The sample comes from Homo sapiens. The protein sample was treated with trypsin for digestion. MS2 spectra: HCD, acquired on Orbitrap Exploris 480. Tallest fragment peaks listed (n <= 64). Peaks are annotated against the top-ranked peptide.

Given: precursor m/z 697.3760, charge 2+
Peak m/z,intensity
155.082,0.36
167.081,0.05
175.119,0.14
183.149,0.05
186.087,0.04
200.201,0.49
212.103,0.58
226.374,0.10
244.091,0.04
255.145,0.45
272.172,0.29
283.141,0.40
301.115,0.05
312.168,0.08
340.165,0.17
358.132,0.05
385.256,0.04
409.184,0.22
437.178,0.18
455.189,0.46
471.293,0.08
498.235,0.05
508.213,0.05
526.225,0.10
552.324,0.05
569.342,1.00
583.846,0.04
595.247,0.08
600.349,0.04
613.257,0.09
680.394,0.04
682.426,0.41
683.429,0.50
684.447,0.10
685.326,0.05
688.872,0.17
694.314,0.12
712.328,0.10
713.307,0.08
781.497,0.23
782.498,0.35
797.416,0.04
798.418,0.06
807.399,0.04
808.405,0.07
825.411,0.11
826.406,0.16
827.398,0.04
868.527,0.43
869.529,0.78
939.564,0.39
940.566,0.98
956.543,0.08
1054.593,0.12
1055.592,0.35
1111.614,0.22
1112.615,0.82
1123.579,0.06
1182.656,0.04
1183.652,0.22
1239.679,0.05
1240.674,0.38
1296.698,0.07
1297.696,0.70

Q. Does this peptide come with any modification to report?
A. No, nothing to report.

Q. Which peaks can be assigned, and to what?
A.
y1 +R 175.119
y2 +P 272.172
y3 +L 385.256
y5 +PS 569.342
y6 +L 682.426
y7 +V 781.497
y8 +S 868.527
y9 +A 939.564
y10 +D 1054.593
y11 +G 1111.614
y12 +A 1182.656
y13 +G 1239.679
y14 +G 1296.698
b2 +PG 155.082
b3 +G 212.103
b4 +A 283.141
b5 +G 340.165
b6 +D 455.189
b7 +A 526.225
b8 +S 613.257
b9 +V 712.328
b10 +L 825.411
y2-17 255.145
b6-18 437.178
b7-18 508.213
b8-18 595.247
b9-18 694.314
b10-18 807.399
a5 312.168
a7 498.235
a10 797.416
internal GGA 186.087
internal AGD 244.091
internal GAGD 301.115

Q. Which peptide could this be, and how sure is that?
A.
1. PGGAGDASVLPSLPR (confidence 99%)

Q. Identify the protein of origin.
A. Regulator of microtubule dynamics protein 3 (RMDN3, Q96TC7), residues 70 to 84.

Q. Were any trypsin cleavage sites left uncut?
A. Missed sites: 0.